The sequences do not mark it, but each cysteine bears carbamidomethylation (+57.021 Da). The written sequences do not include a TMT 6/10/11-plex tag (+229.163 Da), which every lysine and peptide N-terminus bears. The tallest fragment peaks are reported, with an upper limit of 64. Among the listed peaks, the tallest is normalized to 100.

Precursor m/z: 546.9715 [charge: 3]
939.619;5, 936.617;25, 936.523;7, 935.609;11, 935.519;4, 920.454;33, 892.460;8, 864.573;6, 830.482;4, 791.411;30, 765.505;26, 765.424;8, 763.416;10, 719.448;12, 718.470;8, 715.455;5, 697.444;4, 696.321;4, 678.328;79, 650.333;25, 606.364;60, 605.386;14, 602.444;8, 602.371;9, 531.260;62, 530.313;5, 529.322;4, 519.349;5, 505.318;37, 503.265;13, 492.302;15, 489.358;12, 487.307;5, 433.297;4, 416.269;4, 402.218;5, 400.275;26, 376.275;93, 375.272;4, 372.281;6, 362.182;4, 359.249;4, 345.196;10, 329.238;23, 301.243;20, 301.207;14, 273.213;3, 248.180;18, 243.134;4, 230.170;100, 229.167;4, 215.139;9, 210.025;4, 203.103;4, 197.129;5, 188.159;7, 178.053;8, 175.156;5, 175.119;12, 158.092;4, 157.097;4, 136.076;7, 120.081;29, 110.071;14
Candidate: N[Deamidated]GEFIEITEK [99%]
Theoretical neutral mass: 1637.8918 Da; Error: +0.5 ppm; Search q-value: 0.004; Precursor neutral mass: 1637.893 Da; Order taken from the database: none
Annotation:
Imm-F	120.081
IT-H2O internal	197.129
IT internal	215.139
whole tag	230.170
IE internal	243.134
b1+	345.196
y1-NH3+	359.249
y1+	376.275
b2+	402.218
y2-H2O+	487.307
a3+	503.265
y2+	505.318
b3+	531.260
y3+	606.364
a4+	650.333
b4+	678.328
y4+	719.448
a5+	763.416
b5+	791.411
y5-H2O+	830.482
a6+	892.460
b6+	920.454

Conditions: The protease used was trypsin.